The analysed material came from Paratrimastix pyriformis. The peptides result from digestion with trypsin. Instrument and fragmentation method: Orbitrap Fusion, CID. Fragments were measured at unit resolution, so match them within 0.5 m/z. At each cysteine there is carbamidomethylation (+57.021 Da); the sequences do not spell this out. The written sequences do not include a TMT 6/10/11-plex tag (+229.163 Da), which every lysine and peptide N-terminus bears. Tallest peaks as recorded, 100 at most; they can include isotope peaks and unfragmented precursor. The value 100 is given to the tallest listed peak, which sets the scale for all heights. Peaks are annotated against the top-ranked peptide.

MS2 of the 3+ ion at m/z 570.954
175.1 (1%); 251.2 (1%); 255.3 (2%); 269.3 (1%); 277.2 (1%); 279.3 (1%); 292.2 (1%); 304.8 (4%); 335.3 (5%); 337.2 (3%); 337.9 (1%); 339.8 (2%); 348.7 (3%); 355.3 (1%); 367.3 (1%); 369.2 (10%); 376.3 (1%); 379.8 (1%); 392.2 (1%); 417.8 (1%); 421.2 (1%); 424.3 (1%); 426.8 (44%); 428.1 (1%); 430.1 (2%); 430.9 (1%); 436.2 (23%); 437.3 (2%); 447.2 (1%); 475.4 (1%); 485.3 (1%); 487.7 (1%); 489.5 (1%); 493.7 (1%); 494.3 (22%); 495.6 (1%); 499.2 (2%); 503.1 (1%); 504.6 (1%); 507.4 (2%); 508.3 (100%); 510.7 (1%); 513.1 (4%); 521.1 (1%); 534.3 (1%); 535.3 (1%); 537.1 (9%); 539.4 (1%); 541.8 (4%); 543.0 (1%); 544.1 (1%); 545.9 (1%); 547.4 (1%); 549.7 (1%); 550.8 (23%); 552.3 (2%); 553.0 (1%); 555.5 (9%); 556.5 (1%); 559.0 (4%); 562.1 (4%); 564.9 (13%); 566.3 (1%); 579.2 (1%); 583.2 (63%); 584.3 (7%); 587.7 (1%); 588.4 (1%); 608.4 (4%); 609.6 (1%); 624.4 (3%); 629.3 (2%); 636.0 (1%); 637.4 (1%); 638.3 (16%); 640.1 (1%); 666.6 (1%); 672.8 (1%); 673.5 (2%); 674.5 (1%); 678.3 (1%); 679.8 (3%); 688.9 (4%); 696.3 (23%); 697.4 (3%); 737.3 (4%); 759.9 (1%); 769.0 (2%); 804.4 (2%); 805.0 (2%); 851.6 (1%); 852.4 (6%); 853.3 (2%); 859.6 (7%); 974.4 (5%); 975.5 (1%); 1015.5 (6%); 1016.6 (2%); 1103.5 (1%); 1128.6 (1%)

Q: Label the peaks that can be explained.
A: 335.3 [y2 +CR] | 436.2 [y3 +T] | 583.2 [y4 +F] | 696.3 [y5 +L] | 348.7 [y5++] | 974.4 [y7 +DY] | 537.1 [b3 +HGL] | 608.4 [b4 +A] | 304.8 [b4++] | 737.3 [b5 +E] | 369.2 [b5++] | 852.4 [b6 +D] | 426.8 [b6++] | 1015.5 [b7 +Y] | 508.3 [b7++] | 638.3 [b9++ +LF] | 688.9 [b10++ +T] | 769.0 [b11++ +C] | 679.8 [b10-H2O++] | 437.3 [y3 M+1] | 584.3 [y4 M+1] | 697.4 [y5 M+1] | 853.3 [b6 M+1] | 975.5 [y7 M+1] | 1016.6 [b7 M+1]

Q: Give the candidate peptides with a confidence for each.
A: HGLAEDYLFTCR 99%